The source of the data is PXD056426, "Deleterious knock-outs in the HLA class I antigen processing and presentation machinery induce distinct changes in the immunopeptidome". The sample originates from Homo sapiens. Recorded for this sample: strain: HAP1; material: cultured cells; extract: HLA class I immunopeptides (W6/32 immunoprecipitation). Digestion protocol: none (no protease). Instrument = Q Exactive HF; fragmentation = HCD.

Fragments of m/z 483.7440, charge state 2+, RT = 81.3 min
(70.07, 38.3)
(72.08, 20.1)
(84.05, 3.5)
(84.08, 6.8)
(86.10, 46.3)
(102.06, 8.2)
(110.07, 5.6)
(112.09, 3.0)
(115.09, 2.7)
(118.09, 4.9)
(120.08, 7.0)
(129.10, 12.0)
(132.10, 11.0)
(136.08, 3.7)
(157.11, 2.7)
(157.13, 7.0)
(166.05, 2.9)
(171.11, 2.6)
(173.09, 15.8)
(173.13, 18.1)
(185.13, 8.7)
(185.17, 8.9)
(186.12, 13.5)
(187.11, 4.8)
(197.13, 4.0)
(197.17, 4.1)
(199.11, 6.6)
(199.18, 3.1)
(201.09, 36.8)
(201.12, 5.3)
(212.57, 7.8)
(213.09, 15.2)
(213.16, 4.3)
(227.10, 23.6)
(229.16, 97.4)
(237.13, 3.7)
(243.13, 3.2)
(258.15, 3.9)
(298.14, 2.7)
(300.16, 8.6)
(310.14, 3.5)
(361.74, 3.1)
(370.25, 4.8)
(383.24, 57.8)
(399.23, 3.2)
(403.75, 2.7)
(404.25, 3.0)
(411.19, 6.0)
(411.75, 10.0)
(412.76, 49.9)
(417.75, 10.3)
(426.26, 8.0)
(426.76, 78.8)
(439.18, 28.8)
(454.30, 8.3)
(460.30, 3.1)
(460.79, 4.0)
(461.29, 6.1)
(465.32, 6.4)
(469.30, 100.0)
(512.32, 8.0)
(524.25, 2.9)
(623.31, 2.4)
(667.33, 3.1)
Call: AEVPDPEPL (very likely)
Calculated mass: 965.4706 Da; Share of listed intensity explained: 36%; Taxon: Homo sapiens
Annotation: 229.16 = y2 | 86.10 = L/I immonium | 70.07 = P immonium | 201.09 = b2 | 439.18 = internal PDPE | 72.08 = V immonium | 173.09 = a2 | 132.10 = y1 | 300.16 = b3 | 102.06 = E immonium | 310.14 = internal PDP | 84.05 = E-H2O immonium | 667.33 = y6